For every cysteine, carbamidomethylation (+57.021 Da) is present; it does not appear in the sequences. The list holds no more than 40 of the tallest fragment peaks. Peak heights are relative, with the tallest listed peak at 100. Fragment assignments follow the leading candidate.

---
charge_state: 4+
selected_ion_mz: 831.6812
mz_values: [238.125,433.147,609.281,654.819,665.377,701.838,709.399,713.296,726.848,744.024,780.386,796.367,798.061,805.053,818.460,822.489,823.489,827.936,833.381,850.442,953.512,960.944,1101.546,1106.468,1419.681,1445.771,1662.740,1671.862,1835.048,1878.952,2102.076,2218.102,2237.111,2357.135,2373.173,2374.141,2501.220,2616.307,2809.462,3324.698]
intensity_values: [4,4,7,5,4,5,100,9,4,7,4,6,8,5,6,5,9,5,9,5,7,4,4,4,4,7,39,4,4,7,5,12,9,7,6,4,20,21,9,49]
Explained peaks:
- y7, 709.399
- y27-NH3, 2809.462
- b22, 2237.111
- y14, 1445.771
- y18++, 953.512
- b23-NH3, 2357.135
- b18, 1878.952
- y8, 822.489
- y16-NH3++, 827.936
- b23, 2374.141
Top hit: ATTHSQSHALGQAQPHLLPSSSHQIPAPTPAR [60%]
Observed mass: 3322.696 Da

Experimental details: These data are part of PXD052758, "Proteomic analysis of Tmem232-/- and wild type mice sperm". The sample is from Mus musculus. Recorded for this sample: material: sperm from caudal epididymis; time: 8 weeks old; multiplexed genotypes: Tmem232 knockout and wild type. The digesting enzyme was trypsin. Instrument of acquisition: timsTOF Pro. Fragment m/z values are singly charged equivalents where a charge could be assigned, and as recorded otherwise.